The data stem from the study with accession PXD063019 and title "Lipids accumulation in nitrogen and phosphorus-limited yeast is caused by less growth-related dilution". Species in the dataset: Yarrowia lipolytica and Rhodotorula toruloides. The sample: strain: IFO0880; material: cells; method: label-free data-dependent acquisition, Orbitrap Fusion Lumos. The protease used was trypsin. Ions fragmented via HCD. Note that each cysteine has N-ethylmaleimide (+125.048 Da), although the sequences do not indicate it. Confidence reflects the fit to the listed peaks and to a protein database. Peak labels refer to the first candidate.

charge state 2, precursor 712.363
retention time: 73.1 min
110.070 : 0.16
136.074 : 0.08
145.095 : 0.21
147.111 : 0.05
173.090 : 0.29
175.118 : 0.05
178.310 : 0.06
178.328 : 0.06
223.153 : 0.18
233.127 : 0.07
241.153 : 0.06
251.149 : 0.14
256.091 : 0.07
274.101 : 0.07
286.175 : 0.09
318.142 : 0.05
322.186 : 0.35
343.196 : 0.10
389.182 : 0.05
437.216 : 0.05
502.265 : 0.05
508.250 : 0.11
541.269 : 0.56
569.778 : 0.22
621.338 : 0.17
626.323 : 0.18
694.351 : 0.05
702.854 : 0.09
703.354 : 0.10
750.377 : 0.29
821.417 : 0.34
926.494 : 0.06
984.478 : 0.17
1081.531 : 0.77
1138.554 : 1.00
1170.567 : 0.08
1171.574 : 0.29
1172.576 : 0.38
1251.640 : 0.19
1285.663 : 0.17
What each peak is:
175.12  y1 +R
322.19  y2 +F
437.22  y3 +D
508.25  y4 +A
621.34  y5 +L
750.38  y6 +E
821.42  y7 +A
984.48  y8 +Y
1081.53  y9 +P
541.27  y9++
1138.55  y10 +G
569.78  y10++
1251.64  y11 +L
626.32  y11++
173.09  b2 +TA
286.18  b3 +L
343.20  b4 +G
145.10  a2
703.35  precursor-H2O++
318.14  internal GPY
389.18  internal GPYA
136.07  imm. Y
Likeliest peptide: TALGPYAELADFR
Estimated probability: 99%
Mods: none
Formula: C65H98N16O20
Monoisotopic mass: 1422.7143 Da
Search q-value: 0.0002
Cleavage: one end was not made by the enzyme